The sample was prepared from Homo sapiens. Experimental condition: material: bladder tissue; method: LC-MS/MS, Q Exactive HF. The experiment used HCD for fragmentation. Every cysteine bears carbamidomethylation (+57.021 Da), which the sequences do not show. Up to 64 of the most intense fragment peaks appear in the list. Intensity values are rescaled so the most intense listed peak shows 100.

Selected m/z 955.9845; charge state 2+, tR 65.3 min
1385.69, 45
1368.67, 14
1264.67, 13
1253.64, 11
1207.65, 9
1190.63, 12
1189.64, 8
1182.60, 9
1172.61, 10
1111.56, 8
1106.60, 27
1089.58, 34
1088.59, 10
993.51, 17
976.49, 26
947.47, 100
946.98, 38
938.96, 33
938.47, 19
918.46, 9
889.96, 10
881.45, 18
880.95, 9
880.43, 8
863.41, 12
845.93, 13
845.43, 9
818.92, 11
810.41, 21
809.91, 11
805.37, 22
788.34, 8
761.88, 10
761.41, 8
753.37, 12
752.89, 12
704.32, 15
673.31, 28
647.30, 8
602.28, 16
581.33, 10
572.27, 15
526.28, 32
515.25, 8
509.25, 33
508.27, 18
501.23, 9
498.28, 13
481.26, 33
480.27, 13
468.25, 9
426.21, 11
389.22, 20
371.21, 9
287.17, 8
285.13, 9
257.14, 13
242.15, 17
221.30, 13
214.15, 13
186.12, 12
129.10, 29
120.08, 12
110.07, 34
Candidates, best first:
#1 QIFHPEQLITGKEDAAN	50%
#2 QLFHPEQLITGKEDAAN	50%
Mass alone cannot separate the I and L versions.
Precursor neutral mass: 1909.954 Da
Annotated peaks, taking the likeliest candidate: 110.07 immonium H, 120.08 immonium F, 186.12 internal-GK, 214.15 a2, 242.15 b2, 257.14 internal-FH-CO, 285.13 internal-FH, 287.17 internal-TGK, 371.21 b3-H2O, 389.22 b3, 468.25 internal-PEQL, 498.28 a4, 508.27 b4-H2O, 509.25 b4-NH3, 526.28 b4, 581.33 internal-PEQLI, 647.30 y6, 704.32 y7, 753.37 y14-NH3^2+, 761.41 b13^2+, 761.88 y14^2+, 788.34 y8-NH3, 805.37 y8, 809.91 b14-H2O^2+, 810.41 b14-NH3^2+, 818.92 b14^2+, 845.43 b15-H2O^2+, 845.93 b15-NH3^2+, 863.41 b7-NH3, 880.43 b7, 880.95 b16-H2O^2+, 881.45 b16-NH3^2+, 889.96 b16^2+, 918.46 y9, 946.98 prec-H2O^2+, 947.47 prec-NH3^2+, 976.49 b8-NH3, 993.51 b8, 1088.59 b9-H2O, 1089.58 b9-NH3, 1106.60 b9, 1189.64 b10-H2O, 1190.63 b10-NH3, 1207.65 b10, 1264.67 b11, 1368.67 y13-NH3, 1385.69 y13